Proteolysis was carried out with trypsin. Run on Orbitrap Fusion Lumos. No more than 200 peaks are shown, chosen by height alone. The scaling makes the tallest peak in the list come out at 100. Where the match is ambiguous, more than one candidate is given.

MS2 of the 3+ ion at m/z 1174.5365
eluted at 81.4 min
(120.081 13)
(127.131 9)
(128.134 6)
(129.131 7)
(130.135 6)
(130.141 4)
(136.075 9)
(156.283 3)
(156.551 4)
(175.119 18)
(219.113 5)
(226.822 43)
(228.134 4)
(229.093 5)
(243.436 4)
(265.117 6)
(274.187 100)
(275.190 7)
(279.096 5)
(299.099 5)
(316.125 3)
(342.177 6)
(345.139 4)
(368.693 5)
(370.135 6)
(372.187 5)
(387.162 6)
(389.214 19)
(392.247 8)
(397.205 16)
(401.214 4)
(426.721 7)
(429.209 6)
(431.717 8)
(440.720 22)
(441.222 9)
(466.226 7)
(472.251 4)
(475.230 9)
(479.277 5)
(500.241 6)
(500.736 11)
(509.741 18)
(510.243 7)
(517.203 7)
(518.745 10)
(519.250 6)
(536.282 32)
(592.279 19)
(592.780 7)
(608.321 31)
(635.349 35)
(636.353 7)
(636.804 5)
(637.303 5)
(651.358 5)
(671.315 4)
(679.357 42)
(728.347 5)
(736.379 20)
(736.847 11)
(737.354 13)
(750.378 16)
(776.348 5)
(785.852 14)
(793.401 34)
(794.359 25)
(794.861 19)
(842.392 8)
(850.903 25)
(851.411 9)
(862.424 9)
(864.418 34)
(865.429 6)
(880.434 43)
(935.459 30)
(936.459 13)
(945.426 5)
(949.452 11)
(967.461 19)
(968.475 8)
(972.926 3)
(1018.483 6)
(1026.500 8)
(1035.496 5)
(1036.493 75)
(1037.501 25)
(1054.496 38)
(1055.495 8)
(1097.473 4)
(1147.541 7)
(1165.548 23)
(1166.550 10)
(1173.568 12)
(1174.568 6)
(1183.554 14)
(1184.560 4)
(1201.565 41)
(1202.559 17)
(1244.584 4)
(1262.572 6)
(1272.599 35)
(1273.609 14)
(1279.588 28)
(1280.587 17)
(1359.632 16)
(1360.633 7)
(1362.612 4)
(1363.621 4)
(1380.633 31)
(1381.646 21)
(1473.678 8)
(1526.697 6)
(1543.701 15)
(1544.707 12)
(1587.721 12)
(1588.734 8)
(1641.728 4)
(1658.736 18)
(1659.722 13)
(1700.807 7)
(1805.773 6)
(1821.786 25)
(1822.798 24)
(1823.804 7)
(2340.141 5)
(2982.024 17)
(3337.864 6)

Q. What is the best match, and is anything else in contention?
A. [TMTpro]-SSEAGGSSSFASNNIYDYTNETANDVFDVR
Probability: 99%
Close rivals: none

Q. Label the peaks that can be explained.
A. 175.119 -> y1 | 274.187 -> y2 | 389.214 -> y3 | 536.282 -> y4 | 635.349 -> y5 | 750.378 -> y6 | 864.418 -> y7 | 935.459 -> y8 | 1165.548 -> y10 | 1279.588 -> y11 | 1380.633 -> y12 | 1543.701 -> y13 | 1658.736 -> y14 | 1821.786 -> y15 | 392.247 -> b1 | 479.277 -> b2 | 608.321 -> b3 | 679.357 -> b4 | 736.379 -> b5 | 793.401 -> b6 | 880.434 -> b7 | 967.461 -> b8 | 1054.496 -> b9 | 1201.565 -> b10 | 1272.599 -> b11 | 1359.632 -> b12 | 1473.678 -> b13 | 1587.721 -> b14 | 1700.807 -> b15 | 372.187 -> y3-NH3 | 1147.541 -> y10-H2O | 1262.572 -> y11-NH3 | 1363.621 -> y12-NH3 | 862.424 -> b7-H2O | 949.452 -> b8-H2O | 1183.554 -> b10-H2O | 651.358 -> a4 | 1026.500 -> a9 | 1173.568 -> a10 | 219.113 -> FA internal | 228.134 -> NI internal | 229.093 -> NN internal | 265.117 -> YT internal | 279.096 -> YD internal | 316.125 -> SNN internal | 342.177 -> NNI internal | 345.139 -> TNE internal | 387.162 -> ASNN internal | 429.209 -> SNNI internal | 120.081 -> imm(F) | 136.075 -> imm(Y) | 127.131 -> reporter ion | 128.134 -> reporter ion | 129.131 -> reporter ion | 130.135 -> reporter ion | 130.141 -> reporter ion | 275.190 -> y2 iso1 | 636.353 -> y5 iso1 | 865.429 -> y7 iso1 | 936.459 -> y8 iso1 | 1055.495 -> b9 iso1 | 1166.550 -> y10 iso1 | 1174.568 -> a10 iso1 | 1184.560 -> b10-H2O iso1 | 1202.559 -> b10 iso1 | 1273.609 -> b11 iso1 | 1280.587 -> y11 iso1 | 1360.633 -> b12 iso1 | 1381.646 -> y12 iso1 | 1544.707 -> y13 iso1 | 1588.734 -> b14 iso1 | 1822.798 -> y15 iso1 | 1823.804 -> y15 iso2

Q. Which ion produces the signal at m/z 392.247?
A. The ion at m/z 392.247 is b1, corresponding to the first residue (S), charge 1+.

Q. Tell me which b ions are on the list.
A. b1, b2, b3, b4, b5, b6, b7, b8, b9, b10, b11, b12, b13, b14 and b15.

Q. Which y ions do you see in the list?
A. y1, y2, y3, y4, y5, y6, y7, y8, y10, y11, y12, y13, y14 and y15.

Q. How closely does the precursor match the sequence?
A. A theoretical m/z of 1174.5348 puts the error at +1.4 ppm.